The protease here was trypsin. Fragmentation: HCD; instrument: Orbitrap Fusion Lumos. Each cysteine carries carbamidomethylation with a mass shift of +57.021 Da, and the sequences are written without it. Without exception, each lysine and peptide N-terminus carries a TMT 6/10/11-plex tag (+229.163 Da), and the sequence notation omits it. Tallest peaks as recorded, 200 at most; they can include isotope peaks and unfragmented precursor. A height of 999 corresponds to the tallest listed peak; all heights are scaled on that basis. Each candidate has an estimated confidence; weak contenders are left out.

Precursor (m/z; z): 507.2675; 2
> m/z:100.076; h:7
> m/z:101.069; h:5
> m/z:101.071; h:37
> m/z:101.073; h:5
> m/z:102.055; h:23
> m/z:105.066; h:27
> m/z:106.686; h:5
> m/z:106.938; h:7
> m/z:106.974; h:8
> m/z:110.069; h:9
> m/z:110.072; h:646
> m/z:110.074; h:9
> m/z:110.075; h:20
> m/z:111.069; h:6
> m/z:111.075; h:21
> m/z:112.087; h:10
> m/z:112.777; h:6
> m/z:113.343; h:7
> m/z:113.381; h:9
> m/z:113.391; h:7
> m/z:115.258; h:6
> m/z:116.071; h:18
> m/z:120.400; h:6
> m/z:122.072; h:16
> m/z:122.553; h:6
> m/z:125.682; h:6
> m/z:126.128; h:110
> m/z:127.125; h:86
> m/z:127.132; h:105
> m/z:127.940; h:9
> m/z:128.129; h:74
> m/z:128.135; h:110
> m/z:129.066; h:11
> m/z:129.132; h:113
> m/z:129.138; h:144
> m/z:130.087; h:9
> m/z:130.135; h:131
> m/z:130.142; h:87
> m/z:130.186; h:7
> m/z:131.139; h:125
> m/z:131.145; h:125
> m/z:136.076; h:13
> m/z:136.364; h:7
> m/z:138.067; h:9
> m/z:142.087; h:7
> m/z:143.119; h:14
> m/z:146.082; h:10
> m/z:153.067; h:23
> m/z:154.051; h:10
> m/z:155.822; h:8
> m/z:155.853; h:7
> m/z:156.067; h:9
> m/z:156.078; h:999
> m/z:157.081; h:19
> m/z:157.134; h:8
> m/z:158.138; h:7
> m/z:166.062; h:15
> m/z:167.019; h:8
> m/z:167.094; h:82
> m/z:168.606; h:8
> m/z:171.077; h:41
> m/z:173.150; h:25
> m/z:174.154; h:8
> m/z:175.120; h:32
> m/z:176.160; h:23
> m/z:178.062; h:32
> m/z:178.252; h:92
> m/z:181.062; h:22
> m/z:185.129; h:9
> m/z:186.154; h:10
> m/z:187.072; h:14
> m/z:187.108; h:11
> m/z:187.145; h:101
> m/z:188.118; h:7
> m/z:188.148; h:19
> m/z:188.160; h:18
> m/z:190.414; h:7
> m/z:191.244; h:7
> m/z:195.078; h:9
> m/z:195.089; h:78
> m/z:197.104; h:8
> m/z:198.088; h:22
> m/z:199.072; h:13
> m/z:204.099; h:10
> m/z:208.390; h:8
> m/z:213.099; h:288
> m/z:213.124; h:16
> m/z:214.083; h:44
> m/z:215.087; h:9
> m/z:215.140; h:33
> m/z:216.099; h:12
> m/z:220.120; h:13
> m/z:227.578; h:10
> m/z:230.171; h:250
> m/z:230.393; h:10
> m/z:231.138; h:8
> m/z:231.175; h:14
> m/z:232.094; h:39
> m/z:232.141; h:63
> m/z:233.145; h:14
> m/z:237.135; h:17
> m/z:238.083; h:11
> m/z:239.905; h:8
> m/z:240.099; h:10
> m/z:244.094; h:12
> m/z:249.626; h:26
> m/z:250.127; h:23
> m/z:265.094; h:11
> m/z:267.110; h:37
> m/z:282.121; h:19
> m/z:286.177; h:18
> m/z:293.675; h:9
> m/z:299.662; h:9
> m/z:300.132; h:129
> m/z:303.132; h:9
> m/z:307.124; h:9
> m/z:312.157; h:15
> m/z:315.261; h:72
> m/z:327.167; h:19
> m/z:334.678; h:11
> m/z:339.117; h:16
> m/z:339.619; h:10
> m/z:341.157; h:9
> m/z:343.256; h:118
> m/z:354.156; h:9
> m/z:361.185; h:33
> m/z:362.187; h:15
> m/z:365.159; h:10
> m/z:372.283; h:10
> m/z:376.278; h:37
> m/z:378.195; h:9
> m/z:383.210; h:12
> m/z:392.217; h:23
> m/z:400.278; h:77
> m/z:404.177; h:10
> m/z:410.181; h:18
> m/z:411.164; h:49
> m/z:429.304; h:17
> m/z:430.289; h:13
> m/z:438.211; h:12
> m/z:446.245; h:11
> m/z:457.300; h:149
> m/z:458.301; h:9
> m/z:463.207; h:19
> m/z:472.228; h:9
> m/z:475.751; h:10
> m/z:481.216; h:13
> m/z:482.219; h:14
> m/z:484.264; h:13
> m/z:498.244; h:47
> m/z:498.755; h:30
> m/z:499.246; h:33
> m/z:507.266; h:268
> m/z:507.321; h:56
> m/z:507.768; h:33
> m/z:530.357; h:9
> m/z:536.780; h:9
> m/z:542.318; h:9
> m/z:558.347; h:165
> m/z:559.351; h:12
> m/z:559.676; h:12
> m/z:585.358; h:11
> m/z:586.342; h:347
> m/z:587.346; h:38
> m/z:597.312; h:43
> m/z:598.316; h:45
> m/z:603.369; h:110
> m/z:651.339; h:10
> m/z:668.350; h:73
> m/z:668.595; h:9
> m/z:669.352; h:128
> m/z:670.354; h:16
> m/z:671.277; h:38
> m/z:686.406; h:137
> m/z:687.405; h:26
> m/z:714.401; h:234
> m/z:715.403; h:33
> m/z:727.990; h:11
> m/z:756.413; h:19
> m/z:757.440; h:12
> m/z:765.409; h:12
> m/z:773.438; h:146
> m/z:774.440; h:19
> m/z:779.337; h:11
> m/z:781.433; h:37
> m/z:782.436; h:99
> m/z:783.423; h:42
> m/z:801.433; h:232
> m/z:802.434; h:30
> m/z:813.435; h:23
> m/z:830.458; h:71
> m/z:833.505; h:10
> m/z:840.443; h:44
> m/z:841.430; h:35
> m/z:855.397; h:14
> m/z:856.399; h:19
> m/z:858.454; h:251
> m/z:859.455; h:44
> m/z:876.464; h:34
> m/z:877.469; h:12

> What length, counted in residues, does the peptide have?
8 residues.

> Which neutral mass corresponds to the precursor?
From (m/z − 1.00728) × 2 we get 1012.520 Da.

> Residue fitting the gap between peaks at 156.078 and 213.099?
The difference is 57.021, which corresponds to glycine (G), residue mass 57.021.

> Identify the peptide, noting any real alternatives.
LGGEQSGH
Conf.: 99%

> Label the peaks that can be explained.
101.071 Imm-Q, 102.055 Imm-E, 110.072 Imm-H, 126.128 tag reporter, 127.125 tag reporter, 127.132 tag reporter, 128.129 tag reporter, 128.135 tag reporter, 129.132 tag reporter, 129.138 tag reporter, 130.135 tag reporter, 130.142 tag reporter, 131.139 tag reporter, 131.145 tag reporter, 138.067 y1-H2O, 156.078 y1, 157.081 y1 isotope, 187.072 internal-GE, 195.089 y2-H2O, 198.088 internal-QS-H2O, 213.099 y2, 216.099 internal-QS, 230.171 cleaved tag, 231.175 cleaved tag isotope, 244.094 internal-GGE, 282.121 y3-H2O, 300.132 y3, 315.261 a1, 343.256 b1, 372.283 a2, 400.278 b2, 410.181 y4-H2O, 411.164 y4-NH3, 429.304 a3, 457.300 b3, 458.301 b3 isotope, 498.755 p-NH3²⁺, 507.266 p²⁺, 507.768 p²⁺ isotope, 558.347 a4, 559.351 a4 isotope, 586.342 b4, 587.346 b4 isotope, 671.277 y7, 686.406 a5, 687.405 a5 isotope, 714.401 b5, 715.403 b5 isotope, 773.438 a6, 774.440 a6 isotope, 783.423 b6-H2O, 801.433 b6, 802.434 b6 isotope, 830.458 a7, 840.443 b7-H2O, 841.430 b7-NH3, 858.454 b7, 859.455 b7 isotope

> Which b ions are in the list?
b1, b2, b3, b4, b5, b6 and b7.

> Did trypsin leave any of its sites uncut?
It has none.

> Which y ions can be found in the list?
y1, y2, y3 and y7.